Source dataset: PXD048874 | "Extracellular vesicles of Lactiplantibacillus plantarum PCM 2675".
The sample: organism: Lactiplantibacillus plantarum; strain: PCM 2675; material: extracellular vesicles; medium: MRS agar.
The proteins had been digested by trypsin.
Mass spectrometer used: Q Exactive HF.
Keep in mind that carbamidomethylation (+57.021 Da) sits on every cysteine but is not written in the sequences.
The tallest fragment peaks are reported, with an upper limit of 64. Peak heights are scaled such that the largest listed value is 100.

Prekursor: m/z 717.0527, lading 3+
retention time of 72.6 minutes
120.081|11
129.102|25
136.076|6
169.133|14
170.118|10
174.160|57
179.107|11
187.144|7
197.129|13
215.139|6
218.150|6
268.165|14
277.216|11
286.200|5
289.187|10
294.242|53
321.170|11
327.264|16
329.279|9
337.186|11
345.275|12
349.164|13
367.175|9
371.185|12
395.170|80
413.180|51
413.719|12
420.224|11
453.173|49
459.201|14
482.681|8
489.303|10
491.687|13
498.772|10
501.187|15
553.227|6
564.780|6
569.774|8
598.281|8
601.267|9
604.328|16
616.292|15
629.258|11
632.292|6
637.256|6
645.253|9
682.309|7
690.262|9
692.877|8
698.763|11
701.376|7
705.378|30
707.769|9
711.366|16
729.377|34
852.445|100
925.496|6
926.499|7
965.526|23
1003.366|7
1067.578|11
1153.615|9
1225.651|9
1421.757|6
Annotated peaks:
ion	m/z
y2+ +AK	218.150
y3+ +A	289.187
y5+ +SL	489.303
y6+ +D	604.328
y7+ +T	705.378
y8+ +F	852.445
y9+ +I	965.526
y11+ +ST	1153.615
b6+	616.292
b7+ +I	729.377
b9+ +PV	925.496
y1-H2O+	129.102
b6-H2O+	598.281
int. GIP	268.165
F immonium	120.081
b9+ isotope	926.499
Peptide matches:
1. LSQETGIPVASTIFTDSLAAK - 99%
Theoretical neutral mass: 2148.1314 Da; Mass error: +2.3 ppm; Backbone bonds with an ion: 11 of 20; Observed mass: 2148.136 Da; Order not shown by the fragments: L1-G6, P8-V9, S11-T12, S17-L18, A20-K21